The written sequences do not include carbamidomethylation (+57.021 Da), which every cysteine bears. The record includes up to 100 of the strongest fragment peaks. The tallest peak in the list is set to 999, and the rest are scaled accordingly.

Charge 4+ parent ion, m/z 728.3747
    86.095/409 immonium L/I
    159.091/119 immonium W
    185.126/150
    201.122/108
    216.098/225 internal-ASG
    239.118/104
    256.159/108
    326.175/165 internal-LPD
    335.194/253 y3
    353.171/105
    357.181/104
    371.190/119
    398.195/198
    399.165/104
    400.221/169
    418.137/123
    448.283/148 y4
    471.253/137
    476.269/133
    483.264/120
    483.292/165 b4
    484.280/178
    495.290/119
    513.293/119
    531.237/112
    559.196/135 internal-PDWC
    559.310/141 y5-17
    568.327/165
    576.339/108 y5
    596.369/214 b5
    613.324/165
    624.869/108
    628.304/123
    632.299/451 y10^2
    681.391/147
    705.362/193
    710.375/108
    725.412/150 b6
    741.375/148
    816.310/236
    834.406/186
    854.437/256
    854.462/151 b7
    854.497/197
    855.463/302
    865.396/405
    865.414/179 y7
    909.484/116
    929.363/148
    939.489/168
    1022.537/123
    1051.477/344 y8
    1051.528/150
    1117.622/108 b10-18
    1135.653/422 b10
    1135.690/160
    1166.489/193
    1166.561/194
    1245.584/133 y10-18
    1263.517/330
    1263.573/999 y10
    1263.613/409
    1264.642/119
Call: ILQQIEEPLALASGALPDWCEQLTSK, probability 90%
Mods: only the fixed ones
Monoisotopic mass: 2909.4845 Da
Intensity explained: 41%
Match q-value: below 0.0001
Protein: E3 ubiquitin-protein ligase HECTD1 (HECTD1, Q9ULT8)
Species: Homo sapiens

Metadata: The sample is from Homo sapiens. Experimental condition: material: induced pluripotent stem cells; strain: 32R1-P32. The proteins underwent trypsin digestion. Mass spectrometer used: TripleTOF 5600.